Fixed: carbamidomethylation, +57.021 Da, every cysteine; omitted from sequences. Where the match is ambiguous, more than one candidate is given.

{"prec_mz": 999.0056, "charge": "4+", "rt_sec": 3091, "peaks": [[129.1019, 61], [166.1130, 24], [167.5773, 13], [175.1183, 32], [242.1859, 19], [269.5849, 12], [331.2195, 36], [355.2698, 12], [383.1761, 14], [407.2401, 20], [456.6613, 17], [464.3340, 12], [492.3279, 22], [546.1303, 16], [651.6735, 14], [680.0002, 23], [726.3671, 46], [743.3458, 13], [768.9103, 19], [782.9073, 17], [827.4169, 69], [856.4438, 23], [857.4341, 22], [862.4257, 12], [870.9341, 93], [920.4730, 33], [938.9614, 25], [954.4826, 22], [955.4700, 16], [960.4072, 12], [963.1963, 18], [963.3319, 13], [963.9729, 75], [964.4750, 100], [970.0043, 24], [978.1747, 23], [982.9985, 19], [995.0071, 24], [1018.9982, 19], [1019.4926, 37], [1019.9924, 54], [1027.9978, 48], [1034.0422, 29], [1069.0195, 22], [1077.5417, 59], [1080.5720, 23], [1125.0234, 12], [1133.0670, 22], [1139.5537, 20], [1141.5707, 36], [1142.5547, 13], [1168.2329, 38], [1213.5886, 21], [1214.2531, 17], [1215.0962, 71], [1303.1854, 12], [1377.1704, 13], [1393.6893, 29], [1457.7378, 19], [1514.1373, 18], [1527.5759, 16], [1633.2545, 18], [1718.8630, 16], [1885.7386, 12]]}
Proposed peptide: LKLHSFESHKDEIFQVQWSPHNETILASSGTDRR
Conf.: probable
Modifications: none
Backbone bonds with an ion: 15 of 33
Protein: Histone-binding protein RBBP4 (RBBP4, Q09028)
Species: Homo sapiens
Observed mass: 3991.993 Da
Order not fixed by the main ion series: L1-K2, S5-H9, D11-E12, P20-D32
Labelled peaks:
- y2++, 166.1130
- y1+, 175.1183
- b2+, 242.1859
- y2+, 331.2195
- b3+, 355.2698
- a4+, 464.3340
- b4+, 492.3279
- b12++, 726.3671
- b13++, 782.9073
- y15++, 827.4169
- b14++, 856.4438
- y16-NH3++, 862.4257
- y16++, 870.9341
- b15++, 920.4730
- y17-NH3++, 955.4700
- y17++, 963.9729
- y17++ isotope, 964.4750
- b16++, 970.0043
- y18-H2O++, 1018.9982
- y18-NH3++, 1019.4926
- y18-NH3++ isotope, 1019.9924
- y18++, 1027.9978
- b17++, 1034.0422
- y19-NH3++, 1069.0195
- y19++, 1077.5417
- y20++, 1141.5707
- y31+++, 1213.5886
- y21++, 1215.0962
- y24++, 1393.6893
- y25++, 1457.7378

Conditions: In terms of species, the sample is from Homo sapiens. Conditions of this sample: clinical group: histologically normal; time: fetal; material: ovary; extract: basic reversed-phase peptide fractionation; method: basic reversed-phase fractionation, LTQ Orbitrap Elite; fraction: 13. Digestion of the proteins employed trypsin. Peptides were fragmented with HCD.